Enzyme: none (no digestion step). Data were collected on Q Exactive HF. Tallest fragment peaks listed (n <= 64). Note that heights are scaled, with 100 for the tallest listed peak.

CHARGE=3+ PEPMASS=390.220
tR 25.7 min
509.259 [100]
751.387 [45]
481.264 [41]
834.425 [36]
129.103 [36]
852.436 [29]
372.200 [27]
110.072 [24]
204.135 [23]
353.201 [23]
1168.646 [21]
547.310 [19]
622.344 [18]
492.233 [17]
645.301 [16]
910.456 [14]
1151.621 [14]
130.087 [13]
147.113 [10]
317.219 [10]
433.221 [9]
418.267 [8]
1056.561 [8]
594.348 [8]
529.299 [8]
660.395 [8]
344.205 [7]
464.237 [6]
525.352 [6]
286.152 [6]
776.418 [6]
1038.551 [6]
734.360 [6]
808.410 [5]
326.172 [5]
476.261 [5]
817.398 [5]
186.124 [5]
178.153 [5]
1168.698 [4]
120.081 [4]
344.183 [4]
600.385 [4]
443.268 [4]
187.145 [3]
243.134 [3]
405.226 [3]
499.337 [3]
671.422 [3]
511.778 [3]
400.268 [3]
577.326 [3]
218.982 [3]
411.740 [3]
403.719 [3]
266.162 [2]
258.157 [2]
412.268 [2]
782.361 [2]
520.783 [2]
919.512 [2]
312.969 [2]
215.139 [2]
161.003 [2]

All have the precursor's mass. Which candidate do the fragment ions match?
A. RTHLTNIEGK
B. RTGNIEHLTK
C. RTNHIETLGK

Candidate C. Matches (b and y ions) = 4 for A, 4 for B and 13 for C.

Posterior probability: 0.99
Annotated peaks:
m/z 110.07: immonium H
m/z 129.10: y1-H2O
m/z 130.09: y1-NH3
m/z 147.11: y1
m/z 186.12: y2-H2O
m/z 187.15: TL-CO internal
m/z 204.14: y2
m/z 215.14: TL internal
m/z 243.13: IE internal
m/z 258.16: b2
m/z 317.22: y3
m/z 326.17: IET-H2O internal
m/z 344.18: IET internal
m/z 344.21: a3
m/z 372.20: b3
m/z 418.27: y4
m/z 481.26: a4
m/z 492.23: b4-NH3
m/z 509.26: b4
m/z 511.78: b9^2+
m/z 529.30: y5-H2O
m/z 547.31: y5
m/z 594.35: a5
m/z 622.34: b5
m/z 660.40: y6
m/z 734.36: b6-NH3
m/z 751.39: b6
m/z 834.43: b7-H2O
m/z 852.44: b7
m/z 1168.65: prec